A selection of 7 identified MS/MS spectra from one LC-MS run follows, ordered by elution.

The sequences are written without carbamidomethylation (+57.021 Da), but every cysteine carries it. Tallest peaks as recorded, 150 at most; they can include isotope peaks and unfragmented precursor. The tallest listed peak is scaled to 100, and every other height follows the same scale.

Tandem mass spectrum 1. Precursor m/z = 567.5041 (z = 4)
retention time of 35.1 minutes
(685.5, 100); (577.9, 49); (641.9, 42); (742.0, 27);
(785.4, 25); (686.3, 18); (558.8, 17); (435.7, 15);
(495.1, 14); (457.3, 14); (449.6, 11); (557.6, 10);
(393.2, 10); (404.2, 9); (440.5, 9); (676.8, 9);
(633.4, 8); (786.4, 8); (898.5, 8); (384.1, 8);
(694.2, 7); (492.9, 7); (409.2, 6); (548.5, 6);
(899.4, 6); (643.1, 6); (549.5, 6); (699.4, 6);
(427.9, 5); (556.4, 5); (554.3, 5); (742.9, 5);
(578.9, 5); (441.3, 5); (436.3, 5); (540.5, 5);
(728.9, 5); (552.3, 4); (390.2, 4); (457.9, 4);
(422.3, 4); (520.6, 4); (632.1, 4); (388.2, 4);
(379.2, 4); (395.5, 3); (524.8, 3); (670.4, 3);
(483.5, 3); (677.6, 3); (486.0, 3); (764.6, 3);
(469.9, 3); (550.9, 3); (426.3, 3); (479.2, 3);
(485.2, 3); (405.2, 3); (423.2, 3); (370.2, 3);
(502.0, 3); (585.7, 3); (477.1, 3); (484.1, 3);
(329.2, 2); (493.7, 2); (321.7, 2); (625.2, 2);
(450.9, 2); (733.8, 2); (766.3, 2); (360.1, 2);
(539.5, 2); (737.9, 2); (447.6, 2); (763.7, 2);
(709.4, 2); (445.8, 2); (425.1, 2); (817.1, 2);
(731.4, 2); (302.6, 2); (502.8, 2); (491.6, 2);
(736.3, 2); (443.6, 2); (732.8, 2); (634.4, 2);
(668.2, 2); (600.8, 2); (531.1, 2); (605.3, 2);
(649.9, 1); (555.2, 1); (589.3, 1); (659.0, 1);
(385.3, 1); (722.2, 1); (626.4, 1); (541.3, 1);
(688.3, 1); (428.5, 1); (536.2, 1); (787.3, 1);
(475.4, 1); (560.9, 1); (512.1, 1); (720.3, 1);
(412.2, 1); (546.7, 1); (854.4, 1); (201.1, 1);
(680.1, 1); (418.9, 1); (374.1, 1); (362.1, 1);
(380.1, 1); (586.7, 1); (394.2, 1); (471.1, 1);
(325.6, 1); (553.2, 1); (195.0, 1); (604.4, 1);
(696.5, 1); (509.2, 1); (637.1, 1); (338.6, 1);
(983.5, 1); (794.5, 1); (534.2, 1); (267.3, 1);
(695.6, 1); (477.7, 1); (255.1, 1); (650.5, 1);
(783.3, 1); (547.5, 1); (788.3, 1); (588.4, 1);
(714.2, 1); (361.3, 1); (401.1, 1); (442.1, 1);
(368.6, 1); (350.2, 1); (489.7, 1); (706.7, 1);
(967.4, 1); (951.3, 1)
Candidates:
- ATGHSGGGCISQGQSYDTDRGR	99%
PTMs: only the fixed ones
Monoisotopic mass: 2265.9781 Da
Matched intensity: 45%
Residues whose order the peaks leave open: A1-G8, G13-D19, R20-R22
Annotation: 388.2 y3 | 393.2 b9(2+) | 449.6 b10(2+) | 457.3 y12(3+) | 495.1 y13(3+) | 557.6 b12(2+) | 577.9 y10(2+) | 625.2 b8 | 641.9 y11(2+) | 685.5 y12(2+) | 742.0 y13(2+) | 785.4 b9 | 786.4 b9 isotope

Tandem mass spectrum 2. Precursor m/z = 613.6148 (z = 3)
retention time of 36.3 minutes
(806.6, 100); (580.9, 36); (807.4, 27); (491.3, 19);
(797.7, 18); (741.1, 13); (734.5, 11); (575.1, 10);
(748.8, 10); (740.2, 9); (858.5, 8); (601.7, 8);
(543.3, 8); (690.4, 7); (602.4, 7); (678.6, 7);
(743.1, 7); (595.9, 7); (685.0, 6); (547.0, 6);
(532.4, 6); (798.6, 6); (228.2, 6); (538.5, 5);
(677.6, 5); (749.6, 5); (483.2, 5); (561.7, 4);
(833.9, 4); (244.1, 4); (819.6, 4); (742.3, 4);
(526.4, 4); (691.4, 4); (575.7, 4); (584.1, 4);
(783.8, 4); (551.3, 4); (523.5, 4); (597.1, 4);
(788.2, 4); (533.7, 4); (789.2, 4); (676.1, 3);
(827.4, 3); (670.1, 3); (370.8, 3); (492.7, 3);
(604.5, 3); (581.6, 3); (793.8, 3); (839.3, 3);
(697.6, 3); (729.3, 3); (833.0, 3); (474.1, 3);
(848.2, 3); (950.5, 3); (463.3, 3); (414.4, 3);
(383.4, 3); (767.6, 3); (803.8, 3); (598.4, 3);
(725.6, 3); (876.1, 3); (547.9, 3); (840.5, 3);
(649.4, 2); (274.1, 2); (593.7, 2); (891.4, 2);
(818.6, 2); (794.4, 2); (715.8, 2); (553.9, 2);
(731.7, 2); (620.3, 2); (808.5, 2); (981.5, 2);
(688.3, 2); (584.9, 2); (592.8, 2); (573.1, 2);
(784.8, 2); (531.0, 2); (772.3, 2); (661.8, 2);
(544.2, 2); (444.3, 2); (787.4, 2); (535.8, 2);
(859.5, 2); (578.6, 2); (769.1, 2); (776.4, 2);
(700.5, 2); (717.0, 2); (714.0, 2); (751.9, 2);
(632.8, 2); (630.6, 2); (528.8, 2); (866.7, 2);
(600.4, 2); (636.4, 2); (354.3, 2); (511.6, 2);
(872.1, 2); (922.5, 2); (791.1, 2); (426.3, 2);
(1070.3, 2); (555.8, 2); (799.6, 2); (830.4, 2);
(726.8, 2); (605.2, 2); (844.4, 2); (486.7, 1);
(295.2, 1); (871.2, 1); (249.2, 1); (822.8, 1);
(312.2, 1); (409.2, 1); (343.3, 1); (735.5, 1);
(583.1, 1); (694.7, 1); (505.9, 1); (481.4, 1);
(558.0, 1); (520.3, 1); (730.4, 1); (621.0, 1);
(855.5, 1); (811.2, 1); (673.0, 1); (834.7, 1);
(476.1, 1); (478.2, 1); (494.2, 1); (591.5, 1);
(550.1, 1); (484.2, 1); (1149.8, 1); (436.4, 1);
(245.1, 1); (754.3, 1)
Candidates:
- VKDQEEEGPHFCAHR	99%
PTMs: only the fixed ones
Monoisotopic mass: 1837.8166 Da
Matched intensity: 37%
Residues whose order the peaks leave open: Q4-E7, G8-P9, A13-R15
Annotation: 228.2 b2 | 383.4 y3 | 491.3 y8(2+) | 543.3 y4 | 544.2 y4 isotope | 580.9 y14(3+) | 690.4 y5 | 691.4 y5 isotope | 740.2 y12-18(2+) or y12-17(2+) | 748.8 y12(2+) | 797.7 y13-18(2+) | 806.6 y13(2+) | 827.4 y6 | 858.5 b7 | 859.5 b7 isotope | 981.5 y8

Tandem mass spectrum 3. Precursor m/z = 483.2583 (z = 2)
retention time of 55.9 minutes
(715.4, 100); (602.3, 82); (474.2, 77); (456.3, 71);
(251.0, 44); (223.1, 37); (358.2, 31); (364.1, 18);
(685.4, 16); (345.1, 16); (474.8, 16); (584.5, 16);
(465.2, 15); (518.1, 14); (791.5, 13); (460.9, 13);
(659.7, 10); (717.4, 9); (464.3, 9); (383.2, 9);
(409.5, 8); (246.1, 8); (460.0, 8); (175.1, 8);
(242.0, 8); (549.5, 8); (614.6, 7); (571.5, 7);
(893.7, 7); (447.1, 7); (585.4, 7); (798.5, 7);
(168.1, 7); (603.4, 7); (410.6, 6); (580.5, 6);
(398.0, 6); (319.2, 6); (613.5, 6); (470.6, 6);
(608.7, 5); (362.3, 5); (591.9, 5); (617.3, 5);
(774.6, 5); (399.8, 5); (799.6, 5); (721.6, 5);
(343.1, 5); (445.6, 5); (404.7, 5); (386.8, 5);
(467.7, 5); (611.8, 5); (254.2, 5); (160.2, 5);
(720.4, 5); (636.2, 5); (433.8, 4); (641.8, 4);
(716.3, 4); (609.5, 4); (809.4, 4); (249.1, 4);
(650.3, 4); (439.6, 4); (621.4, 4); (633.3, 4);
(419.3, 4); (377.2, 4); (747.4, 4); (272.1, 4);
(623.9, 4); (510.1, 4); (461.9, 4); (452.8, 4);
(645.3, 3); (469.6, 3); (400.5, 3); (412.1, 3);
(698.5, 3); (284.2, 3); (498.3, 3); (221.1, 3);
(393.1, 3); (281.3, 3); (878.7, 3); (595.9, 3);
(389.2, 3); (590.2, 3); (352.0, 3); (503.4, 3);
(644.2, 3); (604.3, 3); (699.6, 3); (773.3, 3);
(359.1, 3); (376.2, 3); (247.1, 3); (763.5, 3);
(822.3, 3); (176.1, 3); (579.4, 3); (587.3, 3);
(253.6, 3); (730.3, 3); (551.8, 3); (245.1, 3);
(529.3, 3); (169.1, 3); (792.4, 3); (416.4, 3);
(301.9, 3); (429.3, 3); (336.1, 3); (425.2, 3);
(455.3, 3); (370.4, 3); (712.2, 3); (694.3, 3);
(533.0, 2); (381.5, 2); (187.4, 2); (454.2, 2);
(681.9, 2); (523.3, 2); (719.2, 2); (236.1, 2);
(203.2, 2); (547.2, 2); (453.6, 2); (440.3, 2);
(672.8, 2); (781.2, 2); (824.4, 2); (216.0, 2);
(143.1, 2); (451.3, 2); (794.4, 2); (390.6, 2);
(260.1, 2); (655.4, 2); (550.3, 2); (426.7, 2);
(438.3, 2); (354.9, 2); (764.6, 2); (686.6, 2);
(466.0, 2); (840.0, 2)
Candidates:
- SYIQEVAR	99%
PTMs: none
Monoisotopic mass: 964.4978 Da
Matched intensity: 34%
Residues whose order the peaks leave open: S1-Y2, Q4-E5
Annotation: 175.1 y1 | 223.1 a2 | 246.1 y2 | 251.0 b2 | 336.1 a3 | 345.1 y3 | 358.2 y6(2+) | 364.1 b3 | 602.3 y5 | 603.4 y5 isotope | 715.4 y6 | 716.3 y6 isotope | 720.4 b6 | 773.3 b7-18 | 791.5 b7 | 792.4 b7 isotope

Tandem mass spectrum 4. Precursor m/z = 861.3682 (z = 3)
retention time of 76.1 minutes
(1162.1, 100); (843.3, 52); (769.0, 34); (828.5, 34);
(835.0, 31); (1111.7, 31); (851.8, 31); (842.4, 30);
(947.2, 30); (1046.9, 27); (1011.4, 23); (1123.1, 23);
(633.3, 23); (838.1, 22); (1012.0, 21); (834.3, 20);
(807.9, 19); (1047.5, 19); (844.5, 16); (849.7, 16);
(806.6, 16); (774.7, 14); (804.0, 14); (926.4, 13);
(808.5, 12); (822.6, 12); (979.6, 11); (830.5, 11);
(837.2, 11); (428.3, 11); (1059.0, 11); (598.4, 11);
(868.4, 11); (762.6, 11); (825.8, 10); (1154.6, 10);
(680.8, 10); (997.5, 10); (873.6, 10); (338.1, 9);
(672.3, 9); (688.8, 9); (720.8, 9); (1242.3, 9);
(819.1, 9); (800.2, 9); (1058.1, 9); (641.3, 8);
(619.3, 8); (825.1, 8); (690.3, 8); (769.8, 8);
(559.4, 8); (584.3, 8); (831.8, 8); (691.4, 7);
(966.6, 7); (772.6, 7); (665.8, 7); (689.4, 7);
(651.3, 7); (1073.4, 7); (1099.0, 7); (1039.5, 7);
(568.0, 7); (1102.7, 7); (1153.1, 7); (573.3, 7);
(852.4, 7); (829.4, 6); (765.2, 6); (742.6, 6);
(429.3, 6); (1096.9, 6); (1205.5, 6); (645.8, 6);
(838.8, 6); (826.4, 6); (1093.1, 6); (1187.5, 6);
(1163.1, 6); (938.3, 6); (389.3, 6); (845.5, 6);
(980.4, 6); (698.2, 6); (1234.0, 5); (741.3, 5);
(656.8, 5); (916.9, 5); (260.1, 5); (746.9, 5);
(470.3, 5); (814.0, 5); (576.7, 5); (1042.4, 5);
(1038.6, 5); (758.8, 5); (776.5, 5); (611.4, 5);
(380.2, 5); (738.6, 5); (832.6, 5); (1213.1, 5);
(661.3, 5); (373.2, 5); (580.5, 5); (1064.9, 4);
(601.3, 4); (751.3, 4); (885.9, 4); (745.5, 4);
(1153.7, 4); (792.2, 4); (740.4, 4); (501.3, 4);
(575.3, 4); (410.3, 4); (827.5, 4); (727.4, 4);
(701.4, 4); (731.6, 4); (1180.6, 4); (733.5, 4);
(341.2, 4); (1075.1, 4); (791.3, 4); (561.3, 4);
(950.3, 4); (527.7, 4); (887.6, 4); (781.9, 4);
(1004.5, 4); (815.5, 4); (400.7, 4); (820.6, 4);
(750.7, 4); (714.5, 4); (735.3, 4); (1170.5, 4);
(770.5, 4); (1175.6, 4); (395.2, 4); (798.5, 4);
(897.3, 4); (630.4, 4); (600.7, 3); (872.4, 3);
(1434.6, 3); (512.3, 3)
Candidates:
- VCTEAEFACHSHNECVALEYR	99%
PTMs: only the fixed ones
Monoisotopic mass: 2581.0784 Da
Matched intensity: 25%
Residues whose order the peaks leave open: C9-H10, S11-N13, E14-V16, A17-E19, Y20-R21
Annotation: 260.1 b2 | 338.1 y2 | 561.3 b5 | 633.3 y5-18 | 651.3 y5 | 672.3 b6-18 | 690.3 b6 | 837.2 b7 or b14(2+) | 838.1 y13(2+) | 873.6 y14(2+) | 947.2 y15(2+) | 1011.4 y16(2+) | 1039.5 y8 | 1046.9 y17(2+) | 1111.7 y18(2+) | 1123.1 b19(2+) | 1162.1 y19(2+) | 1205.5 b10 | 1242.3 y20(2+)

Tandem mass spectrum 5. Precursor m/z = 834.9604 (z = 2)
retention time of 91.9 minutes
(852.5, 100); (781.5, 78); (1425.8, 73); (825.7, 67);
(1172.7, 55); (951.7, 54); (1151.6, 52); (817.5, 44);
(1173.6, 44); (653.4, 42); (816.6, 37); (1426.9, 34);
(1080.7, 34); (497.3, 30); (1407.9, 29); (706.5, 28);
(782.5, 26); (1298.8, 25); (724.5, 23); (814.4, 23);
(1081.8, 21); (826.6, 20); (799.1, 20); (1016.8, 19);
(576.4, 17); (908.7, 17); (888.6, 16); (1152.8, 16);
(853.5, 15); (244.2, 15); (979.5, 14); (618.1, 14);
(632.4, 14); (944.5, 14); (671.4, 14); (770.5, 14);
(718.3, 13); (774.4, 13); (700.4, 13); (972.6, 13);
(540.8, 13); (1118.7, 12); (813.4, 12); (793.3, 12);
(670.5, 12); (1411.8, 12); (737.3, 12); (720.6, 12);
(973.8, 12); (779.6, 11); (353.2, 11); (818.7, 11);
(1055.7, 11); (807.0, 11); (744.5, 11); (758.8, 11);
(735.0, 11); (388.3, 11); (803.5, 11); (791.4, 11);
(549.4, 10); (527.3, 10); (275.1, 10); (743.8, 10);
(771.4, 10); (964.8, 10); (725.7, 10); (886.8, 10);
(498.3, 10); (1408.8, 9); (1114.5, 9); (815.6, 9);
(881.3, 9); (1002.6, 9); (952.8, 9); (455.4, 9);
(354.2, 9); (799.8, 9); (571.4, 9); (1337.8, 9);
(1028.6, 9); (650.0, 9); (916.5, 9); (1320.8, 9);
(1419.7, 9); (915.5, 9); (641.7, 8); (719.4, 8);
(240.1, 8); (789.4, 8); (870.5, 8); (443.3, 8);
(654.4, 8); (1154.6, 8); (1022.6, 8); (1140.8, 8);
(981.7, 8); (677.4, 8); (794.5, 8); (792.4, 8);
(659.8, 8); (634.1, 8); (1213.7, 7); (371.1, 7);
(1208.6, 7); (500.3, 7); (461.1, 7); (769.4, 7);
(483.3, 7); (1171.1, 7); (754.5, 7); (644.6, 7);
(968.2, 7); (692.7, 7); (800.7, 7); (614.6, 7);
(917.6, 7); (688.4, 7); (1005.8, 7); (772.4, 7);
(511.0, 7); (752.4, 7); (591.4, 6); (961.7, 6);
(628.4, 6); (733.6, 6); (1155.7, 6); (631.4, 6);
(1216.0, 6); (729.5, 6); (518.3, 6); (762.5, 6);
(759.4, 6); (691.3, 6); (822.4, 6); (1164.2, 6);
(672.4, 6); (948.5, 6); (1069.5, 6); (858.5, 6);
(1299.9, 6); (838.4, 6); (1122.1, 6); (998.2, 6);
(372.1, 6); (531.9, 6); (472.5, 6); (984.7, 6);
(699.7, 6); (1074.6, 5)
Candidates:
- EQLFAEVAGARPGVPK	99%
PTMs: none
Monoisotopic mass: 1667.8995 Da
Matched intensity: 53%
Residues whose order the peaks leave open: P12-V14, P15-K16
Annotation: 240.1 b2-18 | 244.2 y2 | 353.2 b3-18 | 371.1 b3 | 497.3 y5 | 498.3 y5 isotope | 500.3 b4-18 | 518.3 b4 | 571.4 b5-18 | 576.4 y12(2+) | 650.0 y13(2+) | 653.4 y6 | 654.4 y6 isotope | 700.4 b6-18 | 706.5 y7-18 or y14(2+) | 718.3 b6 | 724.5 y7 | 770.5 y15(2+) | 781.5 y8 | 782.5 y8 isotope | 789.4 a7 | 817.5 b7 | 818.7 b7 isotope | 825.7 precursor-18(2+) | 852.5 y9 | 853.5 y9 isotope | 870.5 b8-18 | 888.6 b8 | 951.7 y10 | 952.8 y10 isotope | 1080.7 y11 | 1081.8 y11 isotope | 1151.6 y12 | 1152.8 y12 isotope | 1154.6 b11-18 | 1172.7 b11 | 1173.6 b11 isotope | 1298.8 y13 | 1299.9 y13 isotope | 1407.9 b14-18 | 1408.8 b14-18 isotope | 1411.8 y14 | 1425.8 b14 | 1426.9 b14 isotope

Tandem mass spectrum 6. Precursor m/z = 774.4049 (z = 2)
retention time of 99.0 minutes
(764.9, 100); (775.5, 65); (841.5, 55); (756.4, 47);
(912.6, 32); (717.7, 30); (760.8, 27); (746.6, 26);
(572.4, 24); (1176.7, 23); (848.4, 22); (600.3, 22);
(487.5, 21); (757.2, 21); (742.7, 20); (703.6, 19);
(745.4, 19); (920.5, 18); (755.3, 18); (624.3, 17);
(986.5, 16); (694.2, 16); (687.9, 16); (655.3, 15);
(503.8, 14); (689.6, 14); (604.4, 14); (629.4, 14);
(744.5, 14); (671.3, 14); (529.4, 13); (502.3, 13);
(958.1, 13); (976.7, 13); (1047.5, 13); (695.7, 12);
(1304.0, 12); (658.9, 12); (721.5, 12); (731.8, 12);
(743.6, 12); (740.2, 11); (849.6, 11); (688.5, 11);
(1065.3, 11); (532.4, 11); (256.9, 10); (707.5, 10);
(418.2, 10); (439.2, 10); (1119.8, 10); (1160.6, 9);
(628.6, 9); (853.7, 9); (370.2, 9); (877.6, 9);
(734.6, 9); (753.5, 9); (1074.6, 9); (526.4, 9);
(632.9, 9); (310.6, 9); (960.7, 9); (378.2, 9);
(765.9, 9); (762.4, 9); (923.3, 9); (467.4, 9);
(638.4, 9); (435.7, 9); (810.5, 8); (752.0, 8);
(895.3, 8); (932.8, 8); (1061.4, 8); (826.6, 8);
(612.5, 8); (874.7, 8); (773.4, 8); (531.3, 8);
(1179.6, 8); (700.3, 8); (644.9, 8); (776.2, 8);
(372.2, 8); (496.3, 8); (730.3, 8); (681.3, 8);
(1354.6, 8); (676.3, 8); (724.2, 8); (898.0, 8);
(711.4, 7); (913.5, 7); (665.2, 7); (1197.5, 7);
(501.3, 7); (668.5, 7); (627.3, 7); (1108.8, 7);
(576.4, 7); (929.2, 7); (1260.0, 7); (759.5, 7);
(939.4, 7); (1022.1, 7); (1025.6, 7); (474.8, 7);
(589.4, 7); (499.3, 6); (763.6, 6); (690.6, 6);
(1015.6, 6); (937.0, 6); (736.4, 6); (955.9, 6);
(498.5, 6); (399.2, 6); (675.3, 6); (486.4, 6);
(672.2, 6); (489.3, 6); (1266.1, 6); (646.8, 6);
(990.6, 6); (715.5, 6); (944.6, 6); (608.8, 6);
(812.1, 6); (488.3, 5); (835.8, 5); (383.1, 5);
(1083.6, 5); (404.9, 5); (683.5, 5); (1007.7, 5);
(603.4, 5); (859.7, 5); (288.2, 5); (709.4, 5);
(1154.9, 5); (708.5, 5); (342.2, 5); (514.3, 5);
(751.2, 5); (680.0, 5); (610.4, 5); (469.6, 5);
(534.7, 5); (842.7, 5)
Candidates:
- TYEEIAGLVAEQPK	99%
PTMs: none
Monoisotopic mass: 1546.7879 Da
Matched intensity: 20%
Residues whose order the peaks leave open: T1-E4, G7-L8, Q12-K14
Annotation: 372.2 y3 | 501.3 y4 | 572.4 y5 | 671.3 y6 | 672.2 y6 isotope | 707.5 b6 | 708.5 b6 isotope | 764.9 precursor-18(2+) | 841.5 y8 | 842.7 y8 isotope | 877.6 b8 | 912.6 y9 | 913.5 y9 isotope | 976.7 b9 | 1025.6 y10 | 1047.5 b10 | 1176.7 b11

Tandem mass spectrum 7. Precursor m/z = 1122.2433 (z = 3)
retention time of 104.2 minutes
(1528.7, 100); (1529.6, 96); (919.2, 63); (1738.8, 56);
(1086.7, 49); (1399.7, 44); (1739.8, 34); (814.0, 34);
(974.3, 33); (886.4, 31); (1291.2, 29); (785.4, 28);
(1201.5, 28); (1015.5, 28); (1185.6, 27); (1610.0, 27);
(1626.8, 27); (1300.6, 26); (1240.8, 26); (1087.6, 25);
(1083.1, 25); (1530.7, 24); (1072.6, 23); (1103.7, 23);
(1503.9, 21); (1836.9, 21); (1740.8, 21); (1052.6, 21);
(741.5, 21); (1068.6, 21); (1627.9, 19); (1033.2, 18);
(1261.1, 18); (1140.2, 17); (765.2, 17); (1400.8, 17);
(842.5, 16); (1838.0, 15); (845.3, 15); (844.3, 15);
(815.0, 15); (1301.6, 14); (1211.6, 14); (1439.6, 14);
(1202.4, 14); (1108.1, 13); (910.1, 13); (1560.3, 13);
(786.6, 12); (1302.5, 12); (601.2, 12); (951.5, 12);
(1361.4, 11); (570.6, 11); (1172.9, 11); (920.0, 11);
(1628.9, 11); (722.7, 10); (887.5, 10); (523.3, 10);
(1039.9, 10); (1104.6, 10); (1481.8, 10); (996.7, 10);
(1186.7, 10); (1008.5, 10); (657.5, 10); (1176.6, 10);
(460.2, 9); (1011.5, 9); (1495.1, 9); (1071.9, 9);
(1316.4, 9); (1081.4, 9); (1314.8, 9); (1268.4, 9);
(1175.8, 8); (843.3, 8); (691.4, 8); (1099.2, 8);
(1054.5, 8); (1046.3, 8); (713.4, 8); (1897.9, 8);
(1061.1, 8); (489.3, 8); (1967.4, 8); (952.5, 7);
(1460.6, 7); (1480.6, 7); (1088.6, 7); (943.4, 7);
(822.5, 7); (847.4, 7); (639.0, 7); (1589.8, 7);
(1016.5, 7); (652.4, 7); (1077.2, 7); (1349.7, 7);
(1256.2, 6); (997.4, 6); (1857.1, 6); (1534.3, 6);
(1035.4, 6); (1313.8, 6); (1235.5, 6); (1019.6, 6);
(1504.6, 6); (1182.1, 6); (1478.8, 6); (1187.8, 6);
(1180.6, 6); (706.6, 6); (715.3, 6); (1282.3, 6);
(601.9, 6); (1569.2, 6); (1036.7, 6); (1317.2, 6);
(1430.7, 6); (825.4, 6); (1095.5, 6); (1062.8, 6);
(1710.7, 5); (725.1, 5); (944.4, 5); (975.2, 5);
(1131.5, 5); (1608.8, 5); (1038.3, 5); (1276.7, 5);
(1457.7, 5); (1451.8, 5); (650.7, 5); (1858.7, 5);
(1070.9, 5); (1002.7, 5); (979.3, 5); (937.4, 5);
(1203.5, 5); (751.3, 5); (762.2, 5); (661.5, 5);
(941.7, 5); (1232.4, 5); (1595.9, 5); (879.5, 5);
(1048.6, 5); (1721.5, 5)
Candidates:
- TEEQRAEVEEVVEPLPSEKVAETPAEELVK	99%
PTMs: none
Monoisotopic mass: 3363.6933 Da
Matched intensity: 55%
Residues whose order the peaks leave open: T1-R5, P14-L15, P16-E18, P24-E27
Annotation: 460.2 a4 | 601.2 b10(2+) | 657.5 y12(2+) | 715.3 b6 | 785.4 y7 | 786.6 y7 isotope | 814.0 y15(2+) | 844.3 b7 | 886.4 y8 | 887.5 y8 isotope | 919.2 y17(2+) | 943.4 b8 | 944.4 b8 isotope | 1015.5 y9 | 1016.5 y9 isotope | 1033.2 y19(2+) | 1054.5 b9-18 | 1068.6 y10-18 | 1072.6 b9 | 1086.7 y10 | 1087.6 y10 isotope | 1140.2 b20(2+) | 1175.8 b21(2+) | 1185.6 y11 | 1186.7 y11 isotope | 1201.5 b10 | 1202.4 b10 isotope | 1211.6 y22(2+) | 1261.1 y23(2+) | 1300.6 b11 | 1301.6 b11 isotope | 1313.8 y12 | 1361.4 y25(2+) | 1399.7 b12 | 1400.8 b12 isotope | 1439.6 y26(2+) or b26(2+) | 1503.9 b27(2+) | 1528.7 b13 | 1529.6 b13 isotope | 1560.3 b28(2+) | 1610.0 b29(2+) | 1626.8 y15 | 1627.9 y15 isotope | 1738.8 b15 | 1739.8 b15 isotope | 1836.9 y17 | 1838.0 y17 isotope

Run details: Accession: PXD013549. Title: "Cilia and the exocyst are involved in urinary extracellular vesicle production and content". The material is from Canis lupus familiaris. The sample: strain: MDCK; material: extracellular vesicles from conditioned medium; medium: MEM with 5% exosome-depleted FBS; extract: ultracentrifugation pellet, tryptic digest. The protease here was trypsin. Instrument: LTQ Orbitrap Elite. MS2 resolution: low (0.5 m/z tolerance).